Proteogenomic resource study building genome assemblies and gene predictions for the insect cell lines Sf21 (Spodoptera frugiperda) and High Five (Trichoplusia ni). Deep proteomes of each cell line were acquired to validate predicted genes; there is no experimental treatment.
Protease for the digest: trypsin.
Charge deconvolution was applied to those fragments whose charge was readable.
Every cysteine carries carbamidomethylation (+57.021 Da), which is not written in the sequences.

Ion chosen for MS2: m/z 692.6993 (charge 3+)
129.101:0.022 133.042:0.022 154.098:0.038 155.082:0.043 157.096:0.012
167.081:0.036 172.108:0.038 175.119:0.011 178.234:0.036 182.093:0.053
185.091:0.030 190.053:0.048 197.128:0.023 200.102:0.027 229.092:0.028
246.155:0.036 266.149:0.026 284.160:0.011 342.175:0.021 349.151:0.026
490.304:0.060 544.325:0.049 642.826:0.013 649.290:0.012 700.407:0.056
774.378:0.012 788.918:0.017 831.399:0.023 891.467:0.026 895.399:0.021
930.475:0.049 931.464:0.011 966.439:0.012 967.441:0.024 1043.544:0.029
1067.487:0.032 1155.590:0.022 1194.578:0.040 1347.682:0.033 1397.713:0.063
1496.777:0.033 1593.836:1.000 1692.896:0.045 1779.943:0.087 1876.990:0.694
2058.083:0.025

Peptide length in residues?
20 amino acid residues.

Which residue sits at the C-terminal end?
Arginine (R)

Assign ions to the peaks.
175.12 y1, 246.16 y2, 774.38 y8, 930.48 y9, 1155.59 y11, 642.83 y12++, 1397.71 y13, 1496.78 y14, 1593.84 y15, 1692.90 y16, 1779.94 y17, 1876.99 y18, 200.10 b2, 788.92 y15-NH3++, 182.09 b2-H2O, 172.11 a2, 157.10 internal PS-CO, 167.08 internal PS-H2O, 185.09 internal PS, 197.13 internal VP, 266.15 internal PSV-H2O, 284.16 internal PSV

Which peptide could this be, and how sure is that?
QAPSVPVLEQPRPASGSEAR
Probability: 99%
Other contenders: none